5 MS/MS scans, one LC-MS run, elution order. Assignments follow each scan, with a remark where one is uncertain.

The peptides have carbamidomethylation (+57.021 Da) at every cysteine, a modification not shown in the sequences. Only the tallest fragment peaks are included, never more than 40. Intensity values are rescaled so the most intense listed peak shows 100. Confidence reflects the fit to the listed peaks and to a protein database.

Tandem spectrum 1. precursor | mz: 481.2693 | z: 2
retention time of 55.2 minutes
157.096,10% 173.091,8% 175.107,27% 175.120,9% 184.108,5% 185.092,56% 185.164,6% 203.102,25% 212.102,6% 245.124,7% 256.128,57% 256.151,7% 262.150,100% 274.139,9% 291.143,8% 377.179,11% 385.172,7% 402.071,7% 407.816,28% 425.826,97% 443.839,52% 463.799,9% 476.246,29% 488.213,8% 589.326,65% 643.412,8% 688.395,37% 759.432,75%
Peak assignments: -
Call: not identified
Neutral mass: 960.524 Da

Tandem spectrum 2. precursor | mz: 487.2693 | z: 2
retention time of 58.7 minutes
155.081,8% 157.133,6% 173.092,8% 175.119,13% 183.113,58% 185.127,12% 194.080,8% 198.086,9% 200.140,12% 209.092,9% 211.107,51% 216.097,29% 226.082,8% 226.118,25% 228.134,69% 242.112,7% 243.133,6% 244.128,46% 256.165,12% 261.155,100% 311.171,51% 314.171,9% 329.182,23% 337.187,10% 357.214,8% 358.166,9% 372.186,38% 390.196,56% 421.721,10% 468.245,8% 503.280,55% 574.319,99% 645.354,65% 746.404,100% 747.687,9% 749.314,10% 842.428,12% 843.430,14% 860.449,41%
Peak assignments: {"261.155": "y2 +NK", "390.196": "y3 +E", "503.280": "y4 +L", "574.319": "y5 +A", "645.354": "y6 +A", "746.404": "y7 +T", "860.449": "y8 +N", "228.134": "b2 +LN", "329.182": "b3 +T", "244.128": "y2-NH3", "372.186": "y3-H2O", "842.428": "y8-H2O", "421.721": "y8-H2O 2+", "211.107": "b2-NH3", "311.171": "b3-H2O", "200.140": "a2", "155.081": "internal TA-H2O", "157.133": "internal AL-CO", "173.092": "internal TA", "185.127": "internal AL", "198.086": "internal NT-H2O", "216.097": "internal NT", "243.133": "internal LE", "256.165": "internal AAL", "314.171": "internal ALE", "357.214": "internal TAAL"}
Call: LNTAALENK, very high
Calculated mass: 972.5240 Da
Explained intensity: 83%
Neutral mass: 972.524 Da

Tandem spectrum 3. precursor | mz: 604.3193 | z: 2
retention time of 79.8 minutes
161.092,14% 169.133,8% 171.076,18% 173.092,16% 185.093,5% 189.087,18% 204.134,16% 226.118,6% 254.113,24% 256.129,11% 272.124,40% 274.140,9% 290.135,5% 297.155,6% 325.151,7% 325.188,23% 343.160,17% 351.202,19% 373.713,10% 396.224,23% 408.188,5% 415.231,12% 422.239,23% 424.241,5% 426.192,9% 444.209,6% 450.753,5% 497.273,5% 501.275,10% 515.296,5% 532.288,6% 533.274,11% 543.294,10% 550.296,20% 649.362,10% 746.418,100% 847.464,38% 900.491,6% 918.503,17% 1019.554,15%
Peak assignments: -
Call: no confident match
Neutral mass: 1206.624 Da

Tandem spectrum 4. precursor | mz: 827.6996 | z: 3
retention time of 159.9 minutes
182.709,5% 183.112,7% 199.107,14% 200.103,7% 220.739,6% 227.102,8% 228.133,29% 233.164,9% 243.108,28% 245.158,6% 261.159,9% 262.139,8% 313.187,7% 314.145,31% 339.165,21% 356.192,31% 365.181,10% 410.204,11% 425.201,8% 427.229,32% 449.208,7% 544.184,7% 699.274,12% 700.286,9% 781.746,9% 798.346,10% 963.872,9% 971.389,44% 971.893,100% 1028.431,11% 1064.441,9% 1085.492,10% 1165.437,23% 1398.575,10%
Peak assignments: -
Call: unknown
Neutral mass: 2480.077 Da

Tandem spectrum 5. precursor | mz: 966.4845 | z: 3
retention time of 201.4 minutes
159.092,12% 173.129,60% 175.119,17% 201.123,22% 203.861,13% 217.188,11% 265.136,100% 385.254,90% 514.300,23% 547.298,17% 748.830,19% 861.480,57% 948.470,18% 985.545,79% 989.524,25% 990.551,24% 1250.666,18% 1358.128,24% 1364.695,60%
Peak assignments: {"175.119": "y1 +R", "385.254": "y3 +PL", "514.300": "y4 +E", "861.480": "y7 +SFL", "989.524": "y8 +Q", "1250.666": "y10 +NF", "1364.695": "y11 +N", "201.123": "b2 +SL", "948.470": "b8", "173.129": "a2"}
Call: SLEEFKDVTENQINNFQSFLEPLR, high
Calculated mass: 2896.4243 Da
Explained intensity: 57%
Neutral mass: 2896.432 Da

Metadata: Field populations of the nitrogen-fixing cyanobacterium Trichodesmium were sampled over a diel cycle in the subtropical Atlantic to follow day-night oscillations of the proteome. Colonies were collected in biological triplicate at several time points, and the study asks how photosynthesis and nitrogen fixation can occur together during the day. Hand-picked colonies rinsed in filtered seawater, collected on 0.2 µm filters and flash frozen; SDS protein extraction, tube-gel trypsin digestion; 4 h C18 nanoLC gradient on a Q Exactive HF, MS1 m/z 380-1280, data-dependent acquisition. Sample details: organism: Trichodesmium; material: colonies of mixed morphology; setting: open ocean surface, subtropical Atlantic; extract: SDS protein extract, tryptic digest. The protease here was trypsin. Data acquired on Q Exactive HF.